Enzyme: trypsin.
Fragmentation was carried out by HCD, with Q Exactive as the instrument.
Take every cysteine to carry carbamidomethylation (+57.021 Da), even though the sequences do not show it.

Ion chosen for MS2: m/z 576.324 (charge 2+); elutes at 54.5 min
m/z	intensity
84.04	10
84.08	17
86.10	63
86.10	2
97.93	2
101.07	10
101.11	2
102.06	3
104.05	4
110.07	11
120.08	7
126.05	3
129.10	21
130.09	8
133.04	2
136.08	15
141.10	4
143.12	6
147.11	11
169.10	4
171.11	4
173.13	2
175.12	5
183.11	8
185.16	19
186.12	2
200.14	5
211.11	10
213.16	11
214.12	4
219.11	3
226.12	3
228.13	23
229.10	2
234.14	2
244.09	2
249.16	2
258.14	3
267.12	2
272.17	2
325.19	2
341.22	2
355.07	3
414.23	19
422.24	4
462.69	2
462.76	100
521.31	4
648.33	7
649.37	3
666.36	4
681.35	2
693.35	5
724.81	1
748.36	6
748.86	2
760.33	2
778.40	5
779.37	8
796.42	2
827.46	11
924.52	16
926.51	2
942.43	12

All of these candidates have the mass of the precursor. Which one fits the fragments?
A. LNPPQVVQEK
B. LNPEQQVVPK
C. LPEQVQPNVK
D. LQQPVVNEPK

Option A, LNPPQVVQEK.

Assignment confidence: confident, 99%
Peak labels: 462.76 y8(2+), 86.10 Imm-L/I, 228.13 b2, 129.10 y1-H2O, 414.23 y7(2+), 84.08 Imm-K-NH3, 924.52 y8, 147.11 y1, 827.46 y7, 101.07 Imm-Q, 211.11 b2-NH3, 84.04 Imm-E-H2O, 130.09 y1-NH3, 200.14 a2, 422.24 b4, 521.31 internal-PPQVV, 226.12 internal-PQ, 102.06 Imm-E, 258.14 y2-H2O, 649.37 b6, 101.11 Imm-K, 325.19 b3